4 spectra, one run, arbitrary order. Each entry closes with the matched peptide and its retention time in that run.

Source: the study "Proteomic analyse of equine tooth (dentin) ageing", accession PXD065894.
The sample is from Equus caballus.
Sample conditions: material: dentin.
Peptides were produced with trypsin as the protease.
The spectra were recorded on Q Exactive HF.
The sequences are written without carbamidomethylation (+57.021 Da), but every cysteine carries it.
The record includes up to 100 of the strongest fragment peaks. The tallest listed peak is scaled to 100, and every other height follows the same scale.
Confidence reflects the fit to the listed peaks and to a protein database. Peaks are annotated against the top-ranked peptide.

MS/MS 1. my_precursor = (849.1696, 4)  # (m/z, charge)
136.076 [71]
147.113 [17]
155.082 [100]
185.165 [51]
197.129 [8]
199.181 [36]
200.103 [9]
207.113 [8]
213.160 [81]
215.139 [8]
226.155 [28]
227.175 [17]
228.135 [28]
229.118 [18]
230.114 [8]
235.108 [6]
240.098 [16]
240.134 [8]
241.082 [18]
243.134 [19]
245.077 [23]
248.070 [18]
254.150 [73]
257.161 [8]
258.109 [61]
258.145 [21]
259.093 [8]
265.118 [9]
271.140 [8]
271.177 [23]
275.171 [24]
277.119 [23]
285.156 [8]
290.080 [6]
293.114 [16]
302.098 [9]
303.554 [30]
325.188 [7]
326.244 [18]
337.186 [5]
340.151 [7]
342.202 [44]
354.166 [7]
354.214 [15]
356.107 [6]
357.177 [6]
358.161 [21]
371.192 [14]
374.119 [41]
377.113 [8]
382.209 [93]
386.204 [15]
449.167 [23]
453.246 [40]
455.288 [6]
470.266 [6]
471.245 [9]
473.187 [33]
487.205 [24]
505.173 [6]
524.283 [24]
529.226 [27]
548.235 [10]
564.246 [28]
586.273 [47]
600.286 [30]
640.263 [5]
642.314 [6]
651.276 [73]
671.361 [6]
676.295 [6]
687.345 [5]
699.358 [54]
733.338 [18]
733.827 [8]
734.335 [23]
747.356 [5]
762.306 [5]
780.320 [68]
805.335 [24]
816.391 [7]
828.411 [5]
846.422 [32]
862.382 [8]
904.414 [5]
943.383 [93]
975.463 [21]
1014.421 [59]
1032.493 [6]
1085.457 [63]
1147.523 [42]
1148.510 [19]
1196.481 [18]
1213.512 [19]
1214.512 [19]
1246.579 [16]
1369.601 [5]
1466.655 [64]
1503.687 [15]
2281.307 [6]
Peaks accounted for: {"147.113": "y1 +K", "275.171": "y2 +Q", "564.246": "y4 +CE", "651.276": "y5 +S", "780.320": "y6 +E", "943.383": "y7 +Y", "1014.421": "y8 +A", "1085.457": "y9 +A", "1213.512": "y10 +Q", "1369.601": "y12 +GV", "1466.655": "y13 +P", "733.827": "y13++", "227.175": "b2 +IL", "342.202": "b3 +D", "471.245": "b4 +E", "600.286": "b5 +E", "699.358": "b6 +V", "846.422": "b7 +F", "975.463": "b8 +E", "1032.493": "b9 +G", "1147.523": "b10 +D", "1246.579": "b11 +V", "1503.687": "b13 +QE", "257.161": "y2-H2O", "258.145": "y2-NH3", "386.204": "y3-H2O", "762.306": "y6-H2O", "1196.481": "y10-NH3", "676.295": "y12-H2O++", "828.411": "b7-H2O", "199.181": "a2", "671.361": "a6", "155.082": "internal PG", "185.165": "internal LV-CO", "197.129": "internal VP", "200.103": "internal QA", "207.113": "internal AY-CO", "213.160": "internal LV", "215.139": "internal EL-CO", "228.135": "internal VQ", "229.118": "internal LD", "230.114": "internal QE-CO", "235.108": "internal AY", "240.098": "internal QE-H2O", "241.082": "internal EE-H2O", "243.134": "internal EL", "245.077": "internal DE", "248.070": "internal SC", "254.150": "internal VPG", "258.109": "internal QE", "259.093": "internal EE", "265.118": "internal YE-CO", "271.140": "internal QAA", "277.119": "internal FE", "285.156": "internal GVQ", "290.080": "internal CE", "293.114": "internal YE", "302.098": "internal EGD", "326.244": "internal LVI", "340.151": "internal LDE-H2O", "356.107": "internal DEE-H2O", "357.177": "internal VQE", "358.161": "internal LDE", "371.192": "internal QEL", "374.119": "internal DEE", "377.113": "internal ESC", "382.209": "internal PGVQ", "449.167": "internal FEGD", "453.246": "internal PGVQA", "455.288": "internal ELVI", "473.187": "internal DEEV", "487.205": "internal LDEE", "505.173": "internal SCEQ", "524.283": "internal PGVQAA", "136.076": "immonium Y", "1214.512": "y10 isotope"}
Candidate: ILDEEVFEGDVQELVIVPGVQAAYESCEQK (0.99)
tR = 82.2 min

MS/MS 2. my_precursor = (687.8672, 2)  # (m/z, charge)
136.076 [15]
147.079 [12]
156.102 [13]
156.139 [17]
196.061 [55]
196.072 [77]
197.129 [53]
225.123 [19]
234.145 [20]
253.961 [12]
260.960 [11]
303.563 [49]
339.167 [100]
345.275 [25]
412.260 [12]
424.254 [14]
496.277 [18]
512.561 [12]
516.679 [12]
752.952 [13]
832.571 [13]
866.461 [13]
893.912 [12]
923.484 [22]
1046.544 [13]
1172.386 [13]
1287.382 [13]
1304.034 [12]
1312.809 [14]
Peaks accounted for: {"234.145": "y2 +SK", "496.277": "y4 +YV", "866.461": "y8", "923.484": "y9 +G", "225.123": "b2 +[Gln->pyro-Glu]-QI", "339.167": "b3 +N", "197.129": "a2", "136.076": "immonium Y"}
Candidate: [Gln->pyro-Glu]-QINIGGALEYVSK (0.99)
tR = 74.8 min

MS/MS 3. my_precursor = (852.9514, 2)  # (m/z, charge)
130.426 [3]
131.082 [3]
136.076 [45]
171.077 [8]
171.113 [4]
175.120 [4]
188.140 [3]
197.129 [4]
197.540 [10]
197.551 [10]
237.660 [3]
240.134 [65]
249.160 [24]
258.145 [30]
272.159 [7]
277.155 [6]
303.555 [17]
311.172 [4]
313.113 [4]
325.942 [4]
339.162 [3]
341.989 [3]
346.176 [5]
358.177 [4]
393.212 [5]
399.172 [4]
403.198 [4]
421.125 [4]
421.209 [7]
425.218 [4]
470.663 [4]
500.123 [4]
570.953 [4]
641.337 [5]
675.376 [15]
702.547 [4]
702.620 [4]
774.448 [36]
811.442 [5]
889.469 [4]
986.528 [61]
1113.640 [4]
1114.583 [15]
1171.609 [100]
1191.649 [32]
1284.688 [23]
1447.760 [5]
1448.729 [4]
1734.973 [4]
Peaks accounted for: {"175.120": "y1 +R", "675.376": "y7", "774.448": "y8 +V", "889.469": "y9 +D", "986.528": "y10 +P", "1114.583": "y12 +GA", "1171.609": "y13 +G", "1284.688": "y14 +I", "1447.760": "y15 +Y", "258.145": "b3 +GSI", "421.209": "b4 +Y", "240.134": "b3-H2O", "403.198": "b4-H2O", "393.212": "a4", "171.113": "internal IG", "249.160": "internal IY-CO", "272.159": "internal VAT", "277.155": "internal IY", "136.076": "immonium Y"}
Candidate: GSIYIGGAPDVATLTGGR (0.99)
tR = 59.6 min

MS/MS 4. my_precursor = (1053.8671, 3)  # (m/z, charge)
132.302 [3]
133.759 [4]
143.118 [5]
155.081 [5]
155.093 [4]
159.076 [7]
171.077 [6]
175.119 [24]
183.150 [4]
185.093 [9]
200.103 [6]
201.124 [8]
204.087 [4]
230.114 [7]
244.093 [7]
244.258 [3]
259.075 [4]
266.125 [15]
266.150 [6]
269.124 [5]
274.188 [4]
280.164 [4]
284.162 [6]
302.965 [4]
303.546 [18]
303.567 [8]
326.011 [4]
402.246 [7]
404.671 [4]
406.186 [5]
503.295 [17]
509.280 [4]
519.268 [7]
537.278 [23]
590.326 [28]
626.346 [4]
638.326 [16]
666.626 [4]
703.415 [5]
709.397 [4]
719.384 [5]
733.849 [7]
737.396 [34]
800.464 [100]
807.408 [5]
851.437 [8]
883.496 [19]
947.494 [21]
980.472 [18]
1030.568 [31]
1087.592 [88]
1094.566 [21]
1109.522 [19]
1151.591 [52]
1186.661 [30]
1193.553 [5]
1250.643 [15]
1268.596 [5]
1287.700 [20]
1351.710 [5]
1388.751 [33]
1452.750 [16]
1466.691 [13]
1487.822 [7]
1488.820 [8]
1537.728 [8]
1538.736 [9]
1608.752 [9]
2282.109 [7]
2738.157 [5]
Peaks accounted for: {"175.119": "y1 +R", "274.188": "y2 +V", "402.246": "y3 +Q", "503.295": "y4 +T", "590.326": "y5 +S", "703.415": "y6 +L", "800.464": "y7 +P", "947.494": "y8 +M[Oxidation]", "1094.566": "y9 +F", "1151.591": "y10 +G", "1351.710": "y12 +TV", "1452.750": "y13 +T", "266.125": "b2 +HQ", "537.278": "b5 +GTI", "638.326": "b6 +T", "737.396": "b7 +V", "851.437": "b8 +N", "980.472": "b9 +E", "1109.522": "b10 +E", "1466.691": "b14", "733.849": "b14++", "1537.728": "b15 +A", "1608.752": "b16 +A", "883.496": "y8-CH4SO", "1030.568": "y9-CH4SO", "1087.592": "y10-CH4SO", "1186.661": "y11-CH4SO", "1287.700": "y12-CH4SO", "1388.751": "y13-CH4SO", "1487.822": "y14-CH4SO", "406.186": "b4-H2O", "204.087": "b4-NH3++", "519.268": "b5-H2O", "719.384": "b7-H2O", "709.397": "a7", "159.076": "internal GT", "200.103": "internal QA", "201.124": "internal TV", "230.114": "internal TQ", "244.093": "internal NE", "1488.820": "y14-CH4SO isotope", "1538.736": "b15 isotope"}
Candidate: HQGTITVNEEGTQAAAVTTVGFM[Oxidation]PLSTQVR (0.99)
tR = 56.0 min